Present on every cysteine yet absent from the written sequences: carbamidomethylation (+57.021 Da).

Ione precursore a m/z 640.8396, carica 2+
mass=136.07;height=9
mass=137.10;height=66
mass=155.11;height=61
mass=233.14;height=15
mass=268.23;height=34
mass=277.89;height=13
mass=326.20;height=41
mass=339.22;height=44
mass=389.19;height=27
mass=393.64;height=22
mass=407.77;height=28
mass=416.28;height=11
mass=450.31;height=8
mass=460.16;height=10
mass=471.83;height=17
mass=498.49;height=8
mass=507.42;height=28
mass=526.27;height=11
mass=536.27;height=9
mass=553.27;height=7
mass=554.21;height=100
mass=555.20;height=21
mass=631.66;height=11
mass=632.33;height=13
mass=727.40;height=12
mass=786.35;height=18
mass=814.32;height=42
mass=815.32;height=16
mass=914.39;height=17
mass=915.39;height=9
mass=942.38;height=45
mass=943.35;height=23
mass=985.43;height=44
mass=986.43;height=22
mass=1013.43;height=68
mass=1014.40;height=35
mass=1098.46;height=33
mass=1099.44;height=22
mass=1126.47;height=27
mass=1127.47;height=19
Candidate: R[+10.0083]GDSQPYQALK[+8.0142] (prob. 0.99)
Modified residues: a heavy SILAC label on R1 and a heavy SILAC label on K11; Molecular formula: C42[13C]12H87N11[15N]6O18; Calculated monoisotopic mass: 1279.6640 Da; Mass error: +0.5 ppm; Cleavages seen: 6 of 10; Taxon: Homo sapiens
Assigned peaks:
mass=136.07;height=9 "Imm-Y"
mass=137.10;height=66 "y1-H2O"
mass=155.11;height=61 "y1"
mass=233.14;height=15 "n/a"
mass=268.23;height=34 "y2"
mass=277.89;height=13 "n/a"
mass=326.20;height=41 "b6^2+"
mass=339.22;height=44 "y3"
mass=389.19;height=27 "n/a"
mass=393.64;height=22 "n/a"
mass=407.77;height=28 "b7^2+"
mass=416.28;height=11 "n/a"
mass=450.31;height=8 "y4-NH3"
mass=460.16;height=10 "n/a"
mass=471.83;height=17 "y8^2+ or b8^2+"
mass=498.49;height=8 "n/a"
mass=507.42;height=28 "b9^2+"
mass=526.27;height=11 "a5"
mass=536.27;height=9 "b5-H2O"
mass=553.27;height=7 "n/a"
mass=554.21;height=100 "b5"
mass=555.20;height=21 "b5 isotope"
mass=631.66;height=11 "parent-H2O^2+"
mass=632.33;height=13 "n/a"
mass=727.40;height=12 "y6"
mass=786.35;height=18 "a7"
mass=814.32;height=42 "b7"
mass=815.32;height=16 "b7 isotope"
mass=914.39;height=17 "a8"
mass=915.39;height=9 "n/a"
mass=942.38;height=45 "y8 or b8"
mass=943.35;height=23 "n/a"
mass=985.43;height=44 "n/a"
mass=986.43;height=22 "n/a"
mass=1013.43;height=68 "b9"
mass=1014.40;height=35 "b9 isotope"
mass=1098.46;height=33 "n/a"
mass=1099.44;height=22 "n/a"
mass=1126.47;height=27 "b10"
mass=1127.47;height=19 "b10 isotope"

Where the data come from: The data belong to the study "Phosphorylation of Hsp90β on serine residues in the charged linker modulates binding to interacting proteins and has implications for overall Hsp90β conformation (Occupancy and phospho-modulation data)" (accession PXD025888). The sample is from Homo sapiens. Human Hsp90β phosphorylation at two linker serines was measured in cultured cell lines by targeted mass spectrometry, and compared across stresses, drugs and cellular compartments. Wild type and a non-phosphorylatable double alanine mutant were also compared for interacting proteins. The measurements were made on Orbitrap Fusion. Fragments were measured at unit resolution, so match them within 0.5 m/z.